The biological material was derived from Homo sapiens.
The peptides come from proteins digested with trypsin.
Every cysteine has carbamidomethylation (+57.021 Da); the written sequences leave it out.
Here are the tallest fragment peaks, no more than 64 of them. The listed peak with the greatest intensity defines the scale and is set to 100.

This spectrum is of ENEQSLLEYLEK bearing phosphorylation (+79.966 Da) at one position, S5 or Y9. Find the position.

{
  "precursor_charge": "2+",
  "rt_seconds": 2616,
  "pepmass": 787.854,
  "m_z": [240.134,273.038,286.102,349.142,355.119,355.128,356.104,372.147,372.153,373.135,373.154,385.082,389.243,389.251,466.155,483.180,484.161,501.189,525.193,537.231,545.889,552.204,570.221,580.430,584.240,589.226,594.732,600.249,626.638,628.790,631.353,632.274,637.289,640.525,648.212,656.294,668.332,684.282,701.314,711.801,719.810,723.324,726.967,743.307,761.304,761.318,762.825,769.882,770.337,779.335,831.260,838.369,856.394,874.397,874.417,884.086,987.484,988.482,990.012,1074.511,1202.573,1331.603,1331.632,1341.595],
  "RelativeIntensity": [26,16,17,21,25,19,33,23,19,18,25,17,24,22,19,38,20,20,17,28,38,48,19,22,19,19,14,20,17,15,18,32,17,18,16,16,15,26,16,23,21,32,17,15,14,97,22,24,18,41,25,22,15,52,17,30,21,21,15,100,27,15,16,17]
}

The modification lies on Y9, hence ENEQSLLEY[Phospho]LEK. For y4 at 632.274, y5 at 761.318 and y6 at 874.397, Y9 gives a match and placement on S5 gives none.

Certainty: very strong
Peak assignments: 355.128 (b3-18), 356.104 (b3-17), 372.153 (internal NEQ), 373.135 (b3), 389.243 (y3), 483.180 (b4-18), 484.161 (b4-17), 501.189 (b4), 570.221 (b5-18), 632.274 (y4), 684.282 (b6-17), 701.314 (b6), 723.324 (y11^2+), 743.307 (y5-18), 761.318 (y5), 779.335 (precursor-17^2+), 856.394 (y6-18), 874.397 (y6), 987.484 (y7), 988.482 (y7 M+1), 1074.511 (y8), 1202.573 (y9), 1331.603 (y10)